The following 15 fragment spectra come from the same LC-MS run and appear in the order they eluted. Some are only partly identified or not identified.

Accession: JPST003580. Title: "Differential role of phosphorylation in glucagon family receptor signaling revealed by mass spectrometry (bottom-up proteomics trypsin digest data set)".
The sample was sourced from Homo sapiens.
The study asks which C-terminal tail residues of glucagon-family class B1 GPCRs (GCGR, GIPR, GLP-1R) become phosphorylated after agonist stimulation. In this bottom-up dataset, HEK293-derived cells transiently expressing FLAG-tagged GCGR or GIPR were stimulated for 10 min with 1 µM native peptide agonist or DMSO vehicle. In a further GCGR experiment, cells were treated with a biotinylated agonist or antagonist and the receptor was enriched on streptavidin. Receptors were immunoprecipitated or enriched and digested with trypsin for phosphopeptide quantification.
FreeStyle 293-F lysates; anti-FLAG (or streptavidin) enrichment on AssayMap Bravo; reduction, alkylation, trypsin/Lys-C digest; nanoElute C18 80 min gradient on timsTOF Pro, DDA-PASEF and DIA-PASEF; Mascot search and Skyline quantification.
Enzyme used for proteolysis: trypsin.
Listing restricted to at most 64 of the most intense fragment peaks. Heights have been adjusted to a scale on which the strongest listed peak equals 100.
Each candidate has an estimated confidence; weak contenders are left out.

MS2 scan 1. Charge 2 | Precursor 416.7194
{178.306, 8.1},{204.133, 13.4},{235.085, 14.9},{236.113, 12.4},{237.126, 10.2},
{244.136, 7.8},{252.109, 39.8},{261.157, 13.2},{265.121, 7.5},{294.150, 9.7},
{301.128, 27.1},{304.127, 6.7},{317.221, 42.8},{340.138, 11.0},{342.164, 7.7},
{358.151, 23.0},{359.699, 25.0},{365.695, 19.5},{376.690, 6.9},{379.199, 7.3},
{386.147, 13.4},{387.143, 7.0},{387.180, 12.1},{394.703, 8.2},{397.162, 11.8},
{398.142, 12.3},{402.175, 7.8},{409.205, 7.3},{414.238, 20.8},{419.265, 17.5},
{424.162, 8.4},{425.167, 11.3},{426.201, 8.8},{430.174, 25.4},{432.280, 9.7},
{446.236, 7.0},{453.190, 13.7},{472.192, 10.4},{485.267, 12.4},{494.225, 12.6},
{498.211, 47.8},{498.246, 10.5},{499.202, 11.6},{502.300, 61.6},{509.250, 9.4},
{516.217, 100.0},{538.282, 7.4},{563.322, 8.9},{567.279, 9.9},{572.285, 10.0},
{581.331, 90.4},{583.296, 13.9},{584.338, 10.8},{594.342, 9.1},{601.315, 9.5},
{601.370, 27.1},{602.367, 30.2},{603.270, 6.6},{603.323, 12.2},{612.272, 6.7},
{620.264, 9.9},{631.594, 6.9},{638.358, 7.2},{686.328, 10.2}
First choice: unknown

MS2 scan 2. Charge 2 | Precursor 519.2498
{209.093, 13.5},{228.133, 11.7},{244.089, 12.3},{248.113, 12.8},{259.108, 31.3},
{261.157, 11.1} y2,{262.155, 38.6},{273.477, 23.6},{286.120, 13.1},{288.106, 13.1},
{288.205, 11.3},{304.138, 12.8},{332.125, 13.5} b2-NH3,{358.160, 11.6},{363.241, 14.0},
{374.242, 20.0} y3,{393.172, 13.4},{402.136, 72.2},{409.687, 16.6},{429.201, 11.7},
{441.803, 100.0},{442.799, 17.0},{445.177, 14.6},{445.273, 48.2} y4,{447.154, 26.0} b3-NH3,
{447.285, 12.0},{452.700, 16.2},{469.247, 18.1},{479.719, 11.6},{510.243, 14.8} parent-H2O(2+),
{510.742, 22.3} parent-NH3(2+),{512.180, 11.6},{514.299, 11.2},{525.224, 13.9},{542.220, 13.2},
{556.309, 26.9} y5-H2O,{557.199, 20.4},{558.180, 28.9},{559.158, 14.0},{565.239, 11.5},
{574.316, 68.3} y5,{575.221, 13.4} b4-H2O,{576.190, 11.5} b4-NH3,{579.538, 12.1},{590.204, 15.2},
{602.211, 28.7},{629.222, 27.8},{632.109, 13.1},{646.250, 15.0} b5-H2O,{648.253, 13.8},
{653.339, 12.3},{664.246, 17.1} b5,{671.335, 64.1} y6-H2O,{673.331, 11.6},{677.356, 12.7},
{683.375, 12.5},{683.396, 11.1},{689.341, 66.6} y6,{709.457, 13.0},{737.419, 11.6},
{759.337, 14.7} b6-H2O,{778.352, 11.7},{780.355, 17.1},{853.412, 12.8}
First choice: (+57.02)-QYDEALNK
How sure: moderate, 65%
Not ruled out: none of these [very weak, 35%]

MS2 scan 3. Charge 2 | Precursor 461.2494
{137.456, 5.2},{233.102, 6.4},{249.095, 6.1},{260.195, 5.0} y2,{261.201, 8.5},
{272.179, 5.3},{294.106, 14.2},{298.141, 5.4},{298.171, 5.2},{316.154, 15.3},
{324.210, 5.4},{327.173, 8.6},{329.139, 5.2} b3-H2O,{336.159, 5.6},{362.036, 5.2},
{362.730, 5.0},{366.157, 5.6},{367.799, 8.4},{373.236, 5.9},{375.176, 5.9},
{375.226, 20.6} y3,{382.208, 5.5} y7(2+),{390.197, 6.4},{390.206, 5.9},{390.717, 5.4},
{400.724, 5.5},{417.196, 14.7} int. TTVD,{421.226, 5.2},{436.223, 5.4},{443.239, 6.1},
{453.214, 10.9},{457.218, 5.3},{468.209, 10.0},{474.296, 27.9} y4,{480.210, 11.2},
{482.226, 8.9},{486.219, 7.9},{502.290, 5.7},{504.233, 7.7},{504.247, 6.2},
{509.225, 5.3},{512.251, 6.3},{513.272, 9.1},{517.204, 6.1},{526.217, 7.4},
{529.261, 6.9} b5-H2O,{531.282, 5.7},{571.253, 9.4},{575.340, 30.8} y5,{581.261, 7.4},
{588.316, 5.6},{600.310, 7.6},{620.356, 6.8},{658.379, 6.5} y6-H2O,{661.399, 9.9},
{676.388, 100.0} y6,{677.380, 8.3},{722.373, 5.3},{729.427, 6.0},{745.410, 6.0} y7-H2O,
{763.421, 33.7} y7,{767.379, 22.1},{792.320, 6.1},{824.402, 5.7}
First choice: (+57.02)-TSTTVDLK
How sure: strong, 85%
Not ruled out: none of these [very weak, 15%]

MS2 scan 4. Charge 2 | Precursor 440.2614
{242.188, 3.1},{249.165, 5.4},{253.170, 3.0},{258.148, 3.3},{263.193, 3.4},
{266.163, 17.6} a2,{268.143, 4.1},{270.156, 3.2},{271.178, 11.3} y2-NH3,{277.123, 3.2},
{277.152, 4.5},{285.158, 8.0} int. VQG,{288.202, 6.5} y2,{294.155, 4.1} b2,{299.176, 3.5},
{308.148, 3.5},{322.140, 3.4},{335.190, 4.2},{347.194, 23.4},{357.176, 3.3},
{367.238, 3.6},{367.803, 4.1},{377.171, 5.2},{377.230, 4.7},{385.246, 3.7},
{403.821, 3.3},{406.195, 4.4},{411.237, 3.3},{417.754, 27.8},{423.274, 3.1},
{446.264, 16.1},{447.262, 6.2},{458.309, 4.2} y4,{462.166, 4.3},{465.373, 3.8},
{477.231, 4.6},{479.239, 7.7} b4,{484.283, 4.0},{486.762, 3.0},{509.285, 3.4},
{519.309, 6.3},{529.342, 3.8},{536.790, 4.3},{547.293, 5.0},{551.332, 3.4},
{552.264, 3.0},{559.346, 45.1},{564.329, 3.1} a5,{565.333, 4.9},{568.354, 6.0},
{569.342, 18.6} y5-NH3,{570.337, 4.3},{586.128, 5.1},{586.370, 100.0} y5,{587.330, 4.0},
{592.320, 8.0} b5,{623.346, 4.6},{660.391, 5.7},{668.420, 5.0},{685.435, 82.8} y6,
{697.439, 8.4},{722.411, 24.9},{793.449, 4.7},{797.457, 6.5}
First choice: (+57.02)-HVQGILR
How sure: weak, 50%
Not ruled out: H(+57.02)VQGILR [weak, 40%]
Positional isomers that this scan does not fully resolve.

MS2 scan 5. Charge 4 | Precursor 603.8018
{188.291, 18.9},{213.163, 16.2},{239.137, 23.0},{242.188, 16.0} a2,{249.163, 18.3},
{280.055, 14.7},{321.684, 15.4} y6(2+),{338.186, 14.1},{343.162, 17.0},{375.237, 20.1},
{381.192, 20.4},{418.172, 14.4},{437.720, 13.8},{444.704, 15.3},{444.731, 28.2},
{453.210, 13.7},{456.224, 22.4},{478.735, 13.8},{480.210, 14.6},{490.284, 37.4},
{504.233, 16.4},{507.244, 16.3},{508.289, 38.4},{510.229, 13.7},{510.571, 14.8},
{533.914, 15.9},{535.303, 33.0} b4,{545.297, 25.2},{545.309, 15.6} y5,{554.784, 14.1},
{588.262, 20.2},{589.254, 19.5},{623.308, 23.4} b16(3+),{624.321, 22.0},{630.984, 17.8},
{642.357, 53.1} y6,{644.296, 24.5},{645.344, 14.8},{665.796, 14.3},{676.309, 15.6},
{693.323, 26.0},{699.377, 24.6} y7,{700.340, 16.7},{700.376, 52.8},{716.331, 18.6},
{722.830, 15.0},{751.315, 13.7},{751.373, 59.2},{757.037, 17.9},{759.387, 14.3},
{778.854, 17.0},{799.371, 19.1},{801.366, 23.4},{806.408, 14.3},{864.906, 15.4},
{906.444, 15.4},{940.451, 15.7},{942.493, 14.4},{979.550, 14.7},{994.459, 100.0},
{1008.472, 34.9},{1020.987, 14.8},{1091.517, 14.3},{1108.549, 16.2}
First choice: (+57.02)-VLQHYQESDKGEELGPGNVQK
How sure: very weak, 30%
Not ruled out: VLQH(+57.02)YQESDKGEELGPGNVQK [very weak, 5%]; none of these [moderate, 65%]
Positional isomers that this scan does not fully resolve.

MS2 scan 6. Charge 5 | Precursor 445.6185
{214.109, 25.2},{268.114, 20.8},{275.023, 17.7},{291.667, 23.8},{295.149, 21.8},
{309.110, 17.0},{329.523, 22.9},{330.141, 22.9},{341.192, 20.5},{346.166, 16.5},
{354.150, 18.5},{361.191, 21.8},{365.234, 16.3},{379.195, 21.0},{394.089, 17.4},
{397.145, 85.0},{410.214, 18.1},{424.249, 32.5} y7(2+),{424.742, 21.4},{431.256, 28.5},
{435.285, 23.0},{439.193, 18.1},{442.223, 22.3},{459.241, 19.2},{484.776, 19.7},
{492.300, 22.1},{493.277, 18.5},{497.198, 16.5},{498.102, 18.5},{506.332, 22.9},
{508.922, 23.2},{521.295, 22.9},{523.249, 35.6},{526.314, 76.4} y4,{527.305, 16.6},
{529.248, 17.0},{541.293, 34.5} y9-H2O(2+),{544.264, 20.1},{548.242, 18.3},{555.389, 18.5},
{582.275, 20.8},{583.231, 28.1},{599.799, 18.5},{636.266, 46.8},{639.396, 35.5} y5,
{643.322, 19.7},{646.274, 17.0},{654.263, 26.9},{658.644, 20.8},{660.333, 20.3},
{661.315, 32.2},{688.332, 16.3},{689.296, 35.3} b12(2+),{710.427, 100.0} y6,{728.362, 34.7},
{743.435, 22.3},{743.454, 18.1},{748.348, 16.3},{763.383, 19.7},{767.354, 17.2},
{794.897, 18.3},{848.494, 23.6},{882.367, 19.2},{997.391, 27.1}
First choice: (+57.02)-SGVSDHWALDDHHALHLTR
How sure: very weak, 15%
Not ruled out: SGVSDHWALDDH(+57.02)HALHLTR [very weak, 10%]; SGVSDH(+57.02)WALDDHHALHLTR [very weak, 5%]; none of these [moderate, 70%]
Positional isomers that this scan does not fully resolve.

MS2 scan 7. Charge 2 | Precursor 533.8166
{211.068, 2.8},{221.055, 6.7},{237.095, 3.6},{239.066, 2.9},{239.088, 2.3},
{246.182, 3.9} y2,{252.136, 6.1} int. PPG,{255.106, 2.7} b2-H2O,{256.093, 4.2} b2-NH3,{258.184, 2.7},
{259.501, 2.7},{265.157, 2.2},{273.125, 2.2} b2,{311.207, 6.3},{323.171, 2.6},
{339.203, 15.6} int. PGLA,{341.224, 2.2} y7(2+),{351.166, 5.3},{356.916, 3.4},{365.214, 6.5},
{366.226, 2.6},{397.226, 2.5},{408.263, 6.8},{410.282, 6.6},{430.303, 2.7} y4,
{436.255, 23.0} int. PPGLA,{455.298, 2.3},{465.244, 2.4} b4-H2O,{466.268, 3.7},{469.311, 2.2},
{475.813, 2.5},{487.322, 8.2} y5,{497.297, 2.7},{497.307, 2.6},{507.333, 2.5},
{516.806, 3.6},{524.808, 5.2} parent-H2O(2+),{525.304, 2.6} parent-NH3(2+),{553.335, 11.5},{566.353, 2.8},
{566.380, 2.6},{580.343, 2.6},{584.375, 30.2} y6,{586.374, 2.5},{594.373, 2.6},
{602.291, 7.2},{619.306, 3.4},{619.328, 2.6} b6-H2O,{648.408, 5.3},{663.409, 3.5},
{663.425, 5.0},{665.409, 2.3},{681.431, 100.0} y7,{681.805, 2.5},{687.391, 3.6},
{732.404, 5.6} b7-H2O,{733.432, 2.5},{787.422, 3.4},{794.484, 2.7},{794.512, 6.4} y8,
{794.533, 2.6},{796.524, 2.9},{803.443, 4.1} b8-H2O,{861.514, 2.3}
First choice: (+57.02)-QSLPPGLAVK
How sure: moderate, 65%
Not ruled out: none of these [very weak, 35%]

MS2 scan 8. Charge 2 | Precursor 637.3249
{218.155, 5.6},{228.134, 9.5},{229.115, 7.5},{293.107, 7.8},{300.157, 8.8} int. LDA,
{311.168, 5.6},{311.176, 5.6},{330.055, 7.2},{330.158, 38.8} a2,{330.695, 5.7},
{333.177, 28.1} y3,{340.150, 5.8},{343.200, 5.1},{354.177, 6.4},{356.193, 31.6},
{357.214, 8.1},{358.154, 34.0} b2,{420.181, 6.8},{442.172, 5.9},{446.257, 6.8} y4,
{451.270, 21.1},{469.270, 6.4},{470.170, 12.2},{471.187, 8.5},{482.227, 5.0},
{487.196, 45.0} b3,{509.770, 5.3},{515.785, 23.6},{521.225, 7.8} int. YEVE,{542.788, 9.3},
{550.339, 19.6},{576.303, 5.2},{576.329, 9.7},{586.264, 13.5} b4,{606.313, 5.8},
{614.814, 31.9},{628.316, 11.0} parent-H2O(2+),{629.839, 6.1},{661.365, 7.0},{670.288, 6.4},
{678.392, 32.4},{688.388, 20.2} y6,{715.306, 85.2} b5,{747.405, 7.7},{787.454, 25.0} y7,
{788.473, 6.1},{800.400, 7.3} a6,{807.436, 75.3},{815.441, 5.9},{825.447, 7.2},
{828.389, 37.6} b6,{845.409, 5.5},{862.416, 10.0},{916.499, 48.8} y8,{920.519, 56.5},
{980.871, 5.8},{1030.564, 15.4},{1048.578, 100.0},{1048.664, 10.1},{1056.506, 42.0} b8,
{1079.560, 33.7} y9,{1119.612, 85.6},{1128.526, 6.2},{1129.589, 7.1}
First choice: (+57.02)-HYEVEILDAK
How sure: moderate, 65%
Not ruled out: H(+57.02)YEVEILDAK [very weak, 25%]
Positional isomers that this scan does not fully resolve.

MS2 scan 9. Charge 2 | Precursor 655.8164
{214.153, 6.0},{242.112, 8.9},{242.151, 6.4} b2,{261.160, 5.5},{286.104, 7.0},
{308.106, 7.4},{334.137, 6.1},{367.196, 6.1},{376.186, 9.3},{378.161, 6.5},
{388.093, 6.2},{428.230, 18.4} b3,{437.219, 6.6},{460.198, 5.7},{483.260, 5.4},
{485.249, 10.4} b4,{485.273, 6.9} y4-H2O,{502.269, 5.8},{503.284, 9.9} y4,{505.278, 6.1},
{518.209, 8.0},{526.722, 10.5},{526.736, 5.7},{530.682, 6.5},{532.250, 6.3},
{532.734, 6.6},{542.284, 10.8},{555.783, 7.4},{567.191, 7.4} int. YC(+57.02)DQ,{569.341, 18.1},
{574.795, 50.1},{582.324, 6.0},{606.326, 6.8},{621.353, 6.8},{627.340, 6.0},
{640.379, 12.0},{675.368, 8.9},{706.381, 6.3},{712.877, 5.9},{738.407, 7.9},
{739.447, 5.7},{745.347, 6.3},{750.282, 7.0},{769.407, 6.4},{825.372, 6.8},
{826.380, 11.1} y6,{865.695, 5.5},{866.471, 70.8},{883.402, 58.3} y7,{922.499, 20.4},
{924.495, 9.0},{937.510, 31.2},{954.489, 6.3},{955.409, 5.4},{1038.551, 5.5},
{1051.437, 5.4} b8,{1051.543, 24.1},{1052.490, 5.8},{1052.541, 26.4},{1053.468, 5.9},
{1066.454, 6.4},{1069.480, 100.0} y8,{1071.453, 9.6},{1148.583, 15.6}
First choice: (+57.02)-AIWGYC(+57.02)DQLK
How sure: moderate, 70%
Not ruled out: none of these [very weak, 30%]

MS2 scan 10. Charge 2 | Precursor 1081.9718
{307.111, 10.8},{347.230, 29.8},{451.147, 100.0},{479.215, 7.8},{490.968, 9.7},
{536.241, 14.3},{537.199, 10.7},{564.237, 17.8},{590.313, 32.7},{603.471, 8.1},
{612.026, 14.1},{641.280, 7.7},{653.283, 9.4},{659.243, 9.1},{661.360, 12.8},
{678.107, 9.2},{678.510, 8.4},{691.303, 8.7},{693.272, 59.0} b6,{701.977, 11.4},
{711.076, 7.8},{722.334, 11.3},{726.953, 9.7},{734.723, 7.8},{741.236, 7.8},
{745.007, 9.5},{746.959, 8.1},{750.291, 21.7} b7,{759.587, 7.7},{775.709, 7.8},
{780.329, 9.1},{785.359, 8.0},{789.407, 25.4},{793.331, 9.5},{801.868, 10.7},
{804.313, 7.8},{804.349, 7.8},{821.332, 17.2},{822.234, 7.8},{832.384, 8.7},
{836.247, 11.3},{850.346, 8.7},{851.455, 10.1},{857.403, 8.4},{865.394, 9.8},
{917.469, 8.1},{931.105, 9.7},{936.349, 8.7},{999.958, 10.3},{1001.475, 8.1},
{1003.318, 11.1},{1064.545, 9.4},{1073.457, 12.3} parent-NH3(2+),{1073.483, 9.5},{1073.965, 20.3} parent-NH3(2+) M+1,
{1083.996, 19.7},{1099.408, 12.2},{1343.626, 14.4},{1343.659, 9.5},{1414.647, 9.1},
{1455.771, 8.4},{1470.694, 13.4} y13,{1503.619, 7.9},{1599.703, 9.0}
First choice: AC(+57.02)C(+57.02)ISTGGH(+57.02)SQC(+57.02)SESLPVR
How sure: very weak, 20%
Not ruled out: WISERGSWTC(+57.02)ELC(+57.02)C(+57.02)YR [very weak, 20%]; AC(+57.02)C(+57.02)ISTGGHSQC(+57.02)SE(+57.02)SLPVR [very weak, 5%]; none of these [weak, 55%]

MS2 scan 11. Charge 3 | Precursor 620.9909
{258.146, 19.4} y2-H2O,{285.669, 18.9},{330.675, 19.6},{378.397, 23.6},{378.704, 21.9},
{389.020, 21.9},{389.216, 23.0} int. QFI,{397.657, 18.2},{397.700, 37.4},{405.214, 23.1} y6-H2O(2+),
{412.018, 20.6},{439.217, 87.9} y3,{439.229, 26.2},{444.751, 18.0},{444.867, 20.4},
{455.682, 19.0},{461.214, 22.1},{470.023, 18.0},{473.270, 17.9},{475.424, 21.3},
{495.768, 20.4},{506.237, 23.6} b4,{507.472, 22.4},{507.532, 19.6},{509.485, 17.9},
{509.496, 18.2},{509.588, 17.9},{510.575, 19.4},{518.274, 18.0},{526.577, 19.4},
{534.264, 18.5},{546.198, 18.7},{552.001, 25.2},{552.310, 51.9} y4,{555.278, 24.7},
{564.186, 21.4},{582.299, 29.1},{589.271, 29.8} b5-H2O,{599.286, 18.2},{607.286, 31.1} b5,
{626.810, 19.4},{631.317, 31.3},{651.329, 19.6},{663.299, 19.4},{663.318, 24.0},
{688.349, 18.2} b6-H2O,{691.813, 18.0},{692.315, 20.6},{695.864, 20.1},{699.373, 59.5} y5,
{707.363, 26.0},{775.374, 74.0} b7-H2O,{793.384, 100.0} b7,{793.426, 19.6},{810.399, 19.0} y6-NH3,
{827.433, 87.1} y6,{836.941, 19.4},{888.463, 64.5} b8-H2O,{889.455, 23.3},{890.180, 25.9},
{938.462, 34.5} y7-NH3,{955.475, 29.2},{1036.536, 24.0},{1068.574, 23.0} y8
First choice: (+57.02)-DPVHTVSLQQFIYEK
How sure: weak, 55%
Not ruled out: DPVH(+57.02)TVSLQQFIYEK [very weak, 15%]; none of these [very weak, 30%]
Positional isomers that this scan does not fully resolve.

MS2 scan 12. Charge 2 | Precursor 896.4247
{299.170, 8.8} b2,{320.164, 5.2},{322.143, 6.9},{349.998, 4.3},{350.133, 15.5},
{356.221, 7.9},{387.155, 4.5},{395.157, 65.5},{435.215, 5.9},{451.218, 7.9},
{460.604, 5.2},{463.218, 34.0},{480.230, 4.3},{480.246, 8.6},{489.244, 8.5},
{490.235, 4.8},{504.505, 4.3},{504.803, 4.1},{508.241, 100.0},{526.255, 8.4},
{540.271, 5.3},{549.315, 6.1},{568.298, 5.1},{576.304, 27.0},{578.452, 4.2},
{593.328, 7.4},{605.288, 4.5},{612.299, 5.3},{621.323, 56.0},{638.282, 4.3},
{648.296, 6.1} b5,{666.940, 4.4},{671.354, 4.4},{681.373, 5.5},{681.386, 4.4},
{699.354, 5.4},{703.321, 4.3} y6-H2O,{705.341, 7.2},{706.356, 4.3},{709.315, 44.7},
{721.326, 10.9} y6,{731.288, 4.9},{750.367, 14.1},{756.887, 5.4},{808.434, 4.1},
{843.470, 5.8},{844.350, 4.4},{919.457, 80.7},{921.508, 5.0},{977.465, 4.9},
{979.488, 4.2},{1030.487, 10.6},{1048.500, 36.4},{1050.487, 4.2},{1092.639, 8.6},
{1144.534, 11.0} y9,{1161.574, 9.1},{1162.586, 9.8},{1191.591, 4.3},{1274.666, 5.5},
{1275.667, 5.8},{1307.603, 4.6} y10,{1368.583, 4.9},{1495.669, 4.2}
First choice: (+57.02)-LQDAYYIFQEMADK
How sure: very weak, 35%
Not ruled out: none of these [moderate, 65%]

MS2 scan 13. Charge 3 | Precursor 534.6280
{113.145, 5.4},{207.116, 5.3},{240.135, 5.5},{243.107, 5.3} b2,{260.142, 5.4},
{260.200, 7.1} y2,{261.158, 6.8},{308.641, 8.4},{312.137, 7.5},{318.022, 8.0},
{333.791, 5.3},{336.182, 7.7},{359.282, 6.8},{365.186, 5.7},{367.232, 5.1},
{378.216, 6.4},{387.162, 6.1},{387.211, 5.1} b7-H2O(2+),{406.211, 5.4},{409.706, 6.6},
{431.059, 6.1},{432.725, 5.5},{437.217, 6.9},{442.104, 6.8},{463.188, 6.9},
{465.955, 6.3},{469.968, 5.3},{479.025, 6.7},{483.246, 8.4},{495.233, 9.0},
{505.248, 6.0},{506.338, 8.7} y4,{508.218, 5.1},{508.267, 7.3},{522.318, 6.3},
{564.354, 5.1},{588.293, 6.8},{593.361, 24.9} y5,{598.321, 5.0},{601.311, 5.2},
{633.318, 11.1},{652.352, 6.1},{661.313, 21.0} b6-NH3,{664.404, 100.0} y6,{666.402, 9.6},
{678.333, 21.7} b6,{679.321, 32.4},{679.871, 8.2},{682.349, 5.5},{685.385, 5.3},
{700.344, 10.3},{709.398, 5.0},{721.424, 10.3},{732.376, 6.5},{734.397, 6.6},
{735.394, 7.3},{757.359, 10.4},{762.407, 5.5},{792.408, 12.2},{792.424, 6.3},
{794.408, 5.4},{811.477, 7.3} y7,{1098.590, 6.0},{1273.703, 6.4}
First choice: (+57.02)-NAIHANLFASFVLK
How sure: moderate, 70%
Not ruled out: none of these [very weak, 30%]

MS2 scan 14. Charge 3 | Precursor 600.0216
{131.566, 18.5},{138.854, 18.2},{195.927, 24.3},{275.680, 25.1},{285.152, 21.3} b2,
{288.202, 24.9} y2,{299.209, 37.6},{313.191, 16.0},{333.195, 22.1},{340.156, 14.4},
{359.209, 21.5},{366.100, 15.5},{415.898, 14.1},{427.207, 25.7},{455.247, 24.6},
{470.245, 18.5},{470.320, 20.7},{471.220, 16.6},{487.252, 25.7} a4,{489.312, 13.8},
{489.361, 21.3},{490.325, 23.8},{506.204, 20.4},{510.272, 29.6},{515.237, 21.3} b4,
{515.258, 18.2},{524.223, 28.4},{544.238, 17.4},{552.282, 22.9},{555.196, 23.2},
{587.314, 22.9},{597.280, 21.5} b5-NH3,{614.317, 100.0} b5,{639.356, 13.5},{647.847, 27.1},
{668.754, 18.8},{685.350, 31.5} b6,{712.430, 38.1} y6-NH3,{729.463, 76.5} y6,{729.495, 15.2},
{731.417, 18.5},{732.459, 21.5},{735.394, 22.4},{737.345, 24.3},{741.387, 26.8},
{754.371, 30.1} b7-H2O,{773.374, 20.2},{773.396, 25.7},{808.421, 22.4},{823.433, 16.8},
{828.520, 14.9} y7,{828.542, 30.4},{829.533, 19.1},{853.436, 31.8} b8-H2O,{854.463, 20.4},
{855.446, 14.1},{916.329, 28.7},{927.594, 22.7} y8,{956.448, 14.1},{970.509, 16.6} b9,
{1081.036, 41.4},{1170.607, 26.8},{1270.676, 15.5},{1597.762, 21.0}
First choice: (+57.02)-LNTEVASVVVQLLSIR
How sure: moderate, 75%
Not ruled out: none of these [very weak, 25%]

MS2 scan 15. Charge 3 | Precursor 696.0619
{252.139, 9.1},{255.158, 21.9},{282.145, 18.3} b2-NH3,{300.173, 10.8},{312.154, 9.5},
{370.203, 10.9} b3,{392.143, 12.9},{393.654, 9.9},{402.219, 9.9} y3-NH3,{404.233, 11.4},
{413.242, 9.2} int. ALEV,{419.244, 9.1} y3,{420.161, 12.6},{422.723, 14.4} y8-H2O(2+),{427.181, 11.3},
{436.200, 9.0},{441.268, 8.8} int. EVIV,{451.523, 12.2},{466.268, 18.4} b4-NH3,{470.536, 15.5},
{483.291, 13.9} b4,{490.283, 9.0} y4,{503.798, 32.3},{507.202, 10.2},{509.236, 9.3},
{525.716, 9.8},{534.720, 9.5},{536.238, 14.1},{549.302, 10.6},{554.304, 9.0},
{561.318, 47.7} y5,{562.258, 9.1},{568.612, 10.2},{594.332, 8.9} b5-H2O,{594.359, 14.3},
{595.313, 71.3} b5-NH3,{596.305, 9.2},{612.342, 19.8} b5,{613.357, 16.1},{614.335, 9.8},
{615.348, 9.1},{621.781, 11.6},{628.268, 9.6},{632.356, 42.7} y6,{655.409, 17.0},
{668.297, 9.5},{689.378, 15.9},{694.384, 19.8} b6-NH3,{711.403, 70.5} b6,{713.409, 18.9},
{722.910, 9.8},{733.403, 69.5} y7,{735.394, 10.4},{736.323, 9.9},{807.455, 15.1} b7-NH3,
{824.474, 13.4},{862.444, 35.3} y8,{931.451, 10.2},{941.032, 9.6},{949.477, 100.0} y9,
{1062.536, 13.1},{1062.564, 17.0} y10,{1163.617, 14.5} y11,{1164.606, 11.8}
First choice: (+57.02)-QLALEVIVTLSETAAAMLR
How sure: moderate, 65%
Not ruled out: none of these [very weak, 35%]